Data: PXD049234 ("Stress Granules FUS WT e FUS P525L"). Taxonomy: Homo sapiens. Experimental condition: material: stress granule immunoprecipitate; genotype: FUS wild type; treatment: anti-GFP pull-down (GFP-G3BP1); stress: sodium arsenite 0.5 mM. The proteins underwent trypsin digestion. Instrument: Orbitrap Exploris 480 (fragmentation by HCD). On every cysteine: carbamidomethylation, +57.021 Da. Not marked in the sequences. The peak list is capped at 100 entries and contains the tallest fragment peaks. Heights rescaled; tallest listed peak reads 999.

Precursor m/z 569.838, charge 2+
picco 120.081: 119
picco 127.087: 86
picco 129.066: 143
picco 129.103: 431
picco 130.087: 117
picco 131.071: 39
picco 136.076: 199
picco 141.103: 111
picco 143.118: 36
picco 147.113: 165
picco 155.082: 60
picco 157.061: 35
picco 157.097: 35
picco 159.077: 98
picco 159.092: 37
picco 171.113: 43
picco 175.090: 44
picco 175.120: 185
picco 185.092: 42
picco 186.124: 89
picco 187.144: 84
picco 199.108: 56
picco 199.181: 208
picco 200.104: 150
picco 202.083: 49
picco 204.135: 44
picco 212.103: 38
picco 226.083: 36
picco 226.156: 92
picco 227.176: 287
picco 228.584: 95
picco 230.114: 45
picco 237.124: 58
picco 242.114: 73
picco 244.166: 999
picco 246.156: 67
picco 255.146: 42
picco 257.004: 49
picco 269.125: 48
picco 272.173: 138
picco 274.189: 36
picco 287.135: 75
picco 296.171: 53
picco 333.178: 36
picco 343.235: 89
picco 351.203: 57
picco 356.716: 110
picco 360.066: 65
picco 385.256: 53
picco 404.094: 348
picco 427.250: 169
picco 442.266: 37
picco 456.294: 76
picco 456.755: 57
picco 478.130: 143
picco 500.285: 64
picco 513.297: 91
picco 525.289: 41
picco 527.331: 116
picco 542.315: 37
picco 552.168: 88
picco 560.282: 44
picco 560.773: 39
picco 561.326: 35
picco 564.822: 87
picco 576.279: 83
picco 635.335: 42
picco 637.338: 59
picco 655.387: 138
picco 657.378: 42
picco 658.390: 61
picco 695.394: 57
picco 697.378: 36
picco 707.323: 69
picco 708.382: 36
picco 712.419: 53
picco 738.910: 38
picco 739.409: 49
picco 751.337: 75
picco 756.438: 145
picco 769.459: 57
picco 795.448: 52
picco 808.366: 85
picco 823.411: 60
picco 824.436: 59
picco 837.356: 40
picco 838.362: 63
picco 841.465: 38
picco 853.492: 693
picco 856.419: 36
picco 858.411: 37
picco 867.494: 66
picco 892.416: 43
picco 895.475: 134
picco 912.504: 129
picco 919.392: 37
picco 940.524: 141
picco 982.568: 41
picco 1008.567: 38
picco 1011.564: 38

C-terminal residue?
Arginine, written R.

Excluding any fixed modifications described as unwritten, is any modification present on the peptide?
No, nothing to report.

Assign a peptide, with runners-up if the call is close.
LLAEGINRPR (99%)

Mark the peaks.
175.12 y1
272.17 y2
542.32 y4
655.39 y5
712.42 y6
356.72 y6++
841.47 y7
912.50 y8
456.76 y8++
513.30 y9++
227.18 b2
427.25 b4
867.49 b8
255.15 y2-NH3
525.29 y4-NH3
695.39 y6-NH3
824.44 y7-NH3
895.48 y8-NH3
1008.57 y9-NH3
199.18 a2
561.33 precursor-NH3++